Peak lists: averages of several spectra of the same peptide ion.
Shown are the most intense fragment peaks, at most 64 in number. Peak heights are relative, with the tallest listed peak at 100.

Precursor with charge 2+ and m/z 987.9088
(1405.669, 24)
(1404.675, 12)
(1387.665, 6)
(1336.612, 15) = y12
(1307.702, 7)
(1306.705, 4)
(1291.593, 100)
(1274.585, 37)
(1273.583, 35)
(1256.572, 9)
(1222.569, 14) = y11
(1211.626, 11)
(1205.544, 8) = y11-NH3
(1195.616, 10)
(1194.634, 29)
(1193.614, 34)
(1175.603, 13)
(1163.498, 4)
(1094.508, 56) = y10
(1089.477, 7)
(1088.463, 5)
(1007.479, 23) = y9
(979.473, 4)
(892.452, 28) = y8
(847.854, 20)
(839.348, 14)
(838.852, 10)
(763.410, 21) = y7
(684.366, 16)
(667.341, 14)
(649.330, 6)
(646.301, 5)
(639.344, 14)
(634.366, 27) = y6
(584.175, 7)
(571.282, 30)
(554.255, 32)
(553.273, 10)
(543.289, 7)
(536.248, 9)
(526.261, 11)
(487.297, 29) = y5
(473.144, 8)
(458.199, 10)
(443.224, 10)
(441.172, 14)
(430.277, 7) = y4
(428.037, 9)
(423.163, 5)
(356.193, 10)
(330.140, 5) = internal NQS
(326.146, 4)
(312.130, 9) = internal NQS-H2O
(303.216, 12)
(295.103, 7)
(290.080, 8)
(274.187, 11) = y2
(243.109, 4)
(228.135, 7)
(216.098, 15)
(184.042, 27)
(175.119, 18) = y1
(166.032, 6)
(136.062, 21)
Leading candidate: M[+15.9949]RCECNQSDEEFGGVVR, high, 99%
Species: Escherichia coli | Residues whose order the peaks leave open: M1-C5, G14-V15

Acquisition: Species sampled: Escherichia coli. The method of fragmentation was HCD.